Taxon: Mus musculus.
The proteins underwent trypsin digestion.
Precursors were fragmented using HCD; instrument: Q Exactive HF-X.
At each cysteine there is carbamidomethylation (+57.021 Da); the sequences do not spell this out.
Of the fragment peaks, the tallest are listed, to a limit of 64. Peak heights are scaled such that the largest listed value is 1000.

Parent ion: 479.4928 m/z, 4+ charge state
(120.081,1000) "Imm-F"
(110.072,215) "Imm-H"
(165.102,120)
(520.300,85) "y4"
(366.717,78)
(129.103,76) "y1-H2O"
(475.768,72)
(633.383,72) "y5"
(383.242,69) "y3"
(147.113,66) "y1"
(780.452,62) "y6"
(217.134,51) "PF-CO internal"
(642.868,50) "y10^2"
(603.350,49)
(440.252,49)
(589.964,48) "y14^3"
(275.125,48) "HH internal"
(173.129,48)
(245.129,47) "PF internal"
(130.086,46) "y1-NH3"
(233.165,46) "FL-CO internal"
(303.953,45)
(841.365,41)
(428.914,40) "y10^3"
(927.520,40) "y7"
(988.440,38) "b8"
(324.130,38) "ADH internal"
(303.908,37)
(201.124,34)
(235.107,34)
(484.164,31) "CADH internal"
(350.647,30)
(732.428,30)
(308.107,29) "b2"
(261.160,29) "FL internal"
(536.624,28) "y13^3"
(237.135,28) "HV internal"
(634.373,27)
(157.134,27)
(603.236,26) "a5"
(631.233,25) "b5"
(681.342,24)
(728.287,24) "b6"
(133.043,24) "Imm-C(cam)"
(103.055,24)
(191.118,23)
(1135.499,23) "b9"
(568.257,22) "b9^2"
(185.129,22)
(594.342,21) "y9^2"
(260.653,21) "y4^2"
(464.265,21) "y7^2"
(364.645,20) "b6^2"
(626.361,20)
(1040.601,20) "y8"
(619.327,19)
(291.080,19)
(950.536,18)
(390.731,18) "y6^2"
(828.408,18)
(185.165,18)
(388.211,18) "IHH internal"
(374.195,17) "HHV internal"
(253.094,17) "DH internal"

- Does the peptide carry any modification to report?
  No, none.

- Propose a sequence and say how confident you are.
  FCADHPFLFFIHHVK (99%)